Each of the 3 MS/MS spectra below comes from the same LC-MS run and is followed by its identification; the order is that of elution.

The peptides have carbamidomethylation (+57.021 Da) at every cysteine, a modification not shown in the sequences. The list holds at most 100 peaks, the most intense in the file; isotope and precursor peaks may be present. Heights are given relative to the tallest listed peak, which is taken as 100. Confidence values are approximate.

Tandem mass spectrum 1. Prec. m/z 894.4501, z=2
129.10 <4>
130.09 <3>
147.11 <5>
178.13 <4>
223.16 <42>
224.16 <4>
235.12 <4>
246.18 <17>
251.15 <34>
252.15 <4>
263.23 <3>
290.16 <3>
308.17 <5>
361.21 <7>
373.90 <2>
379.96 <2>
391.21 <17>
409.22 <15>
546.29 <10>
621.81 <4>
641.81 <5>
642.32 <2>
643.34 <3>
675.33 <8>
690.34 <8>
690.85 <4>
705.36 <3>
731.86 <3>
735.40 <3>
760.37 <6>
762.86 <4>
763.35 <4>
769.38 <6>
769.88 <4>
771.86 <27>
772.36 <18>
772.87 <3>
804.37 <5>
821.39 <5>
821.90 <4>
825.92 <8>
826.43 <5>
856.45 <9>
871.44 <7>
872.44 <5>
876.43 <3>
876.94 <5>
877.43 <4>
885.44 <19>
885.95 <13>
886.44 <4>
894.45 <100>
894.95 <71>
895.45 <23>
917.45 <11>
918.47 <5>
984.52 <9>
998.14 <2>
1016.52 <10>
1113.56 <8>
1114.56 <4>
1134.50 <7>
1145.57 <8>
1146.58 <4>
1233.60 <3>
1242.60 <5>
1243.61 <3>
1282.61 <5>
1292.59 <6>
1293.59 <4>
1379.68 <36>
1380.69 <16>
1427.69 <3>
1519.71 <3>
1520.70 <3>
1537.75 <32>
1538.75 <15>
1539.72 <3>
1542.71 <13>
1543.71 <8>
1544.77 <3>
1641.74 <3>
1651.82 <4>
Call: HIGTPHEVLEEGQDVK
Estimated confidence: 99%
Chemical formula: C77H122N22O27; Calculated monoisotopic mass: 1786.8850 Da
Marked peaks: 894.45 prec^2+ | 894.95 prec^2+ M+1 | 223.16 a2 | 1379.68 y12 | 251.15 b2 | 1537.75 y14 | 771.86 b14^2+ | 895.45 prec^2+ M+2 | 885.44 prec-H2O^2+ | 772.36 b14^2+ M+1 | 391.21 b4-H2O | 246.18 y2 | 1380.69 y12 M+1 | 1538.75 y14 M+1 | 409.22 b4 | 1542.71 b14 | 917.45 y8 | 546.29 y5 | 1016.52 y9 | 984.52 b9 | 1543.71 b14 M+1 | 1113.56 b10 | 1145.57 y10 | 825.92 y15^2+ | 675.33 y6 | 690.34 y12^2+ | 361.21 y3 | 871.44 b8 | 760.37 y14-H2O^2+ | 769.38 y14^2+ | 147.11 y1 | 308.17 b3 | 1282.61 y11 | 804.37 y7 | 826.43 y15^2+ M+1 | 1242.60 b11 | 821.39 b15^2+ | 641.81 y11^2+ | 762.86 b14-H2O^2+ | 769.88 y14^2+ M+1 | 690.85 y12^2+ M+1 | 235.12 internal PH | 224.16 a2 M+1 | 129.10 y1-H2O | 252.15 b2 M+1 | 1146.58 y10 M+1 | 621.81 b11^2+ | 1114.56 b10 M+1 | 731.86 y13-H2O^2+ | 290.16 b3-H2O | 130.09 y1-NH3 | 772.87 b14^2+ M+2 | 1427.69 b13 | 1243.61 b11 M+1 | 705.36 internal PHEVLE | 643.34 b6

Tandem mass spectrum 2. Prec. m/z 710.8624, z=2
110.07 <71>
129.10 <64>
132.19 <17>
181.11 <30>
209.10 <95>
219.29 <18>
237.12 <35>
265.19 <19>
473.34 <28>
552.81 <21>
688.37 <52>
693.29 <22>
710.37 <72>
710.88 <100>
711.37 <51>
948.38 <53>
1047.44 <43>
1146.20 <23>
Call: HAGYAFDADVKVK
Estimated confidence: 90%
Chemical formula: C65H97N17O19; Calculated monoisotopic mass: 1419.7147 Da
Marked peaks: 209.10 b2 | 110.07 imm. H | 129.10 y1-H2O | 948.38 b9 | 1047.44 b10 | 181.11 a2 | 473.34 y4

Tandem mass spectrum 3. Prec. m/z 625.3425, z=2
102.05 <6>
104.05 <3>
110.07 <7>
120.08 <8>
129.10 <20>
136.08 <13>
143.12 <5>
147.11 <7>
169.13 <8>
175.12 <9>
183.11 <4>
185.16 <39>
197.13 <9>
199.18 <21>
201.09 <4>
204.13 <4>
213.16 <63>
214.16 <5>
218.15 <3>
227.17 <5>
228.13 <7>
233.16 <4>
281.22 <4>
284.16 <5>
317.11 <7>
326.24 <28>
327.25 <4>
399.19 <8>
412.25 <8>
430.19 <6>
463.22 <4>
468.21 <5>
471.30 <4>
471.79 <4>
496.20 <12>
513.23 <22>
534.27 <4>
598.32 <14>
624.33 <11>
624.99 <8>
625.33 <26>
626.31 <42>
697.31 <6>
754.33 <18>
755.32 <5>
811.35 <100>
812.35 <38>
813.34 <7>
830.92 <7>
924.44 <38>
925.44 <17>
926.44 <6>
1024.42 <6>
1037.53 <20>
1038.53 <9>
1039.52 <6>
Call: LVLIGGGYGNMR
Estimated confidence: 99%
Chemical formula: C55H92N16O15S; Calculated monoisotopic mass: 1248.6649 Da
Marked peaks: 811.35 y8 | 213.16 b2 | 185.16 a2 | 812.35 y8 M+1 | 924.44 y9 | 326.24 b3 | 625.33 prec^2+ | 199.18 internal LI-CO | 1037.53 y10 | 754.33 y7 | 925.44 y9 M+1 | 136.08 imm. Y | 175.12 y1 | 1038.53 y10 M+1 | 228.13 internal IGG | 697.31 y6 | 926.44 y9 M+2 | 227.17 internal LI | 214.16 b2 M+1 | 327.25 b3 M+1 | 104.05 imm. M

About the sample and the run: The sample was obtained from Bacillus atrophaeus ATCC 9372. Shotgun proteomics was used to catalogue the proteome of Bacillus atrophaeus spores, a biological indicator used to test decontamination procedures. Four spore protein samples were analysed. Conditions of this sample: strain: ATCC 9372; material: spores; extract: SDS-PAGE single band, trypsin digest. The proteins were cleaved with trypsin. The peptides were measured on Q Exactive HF.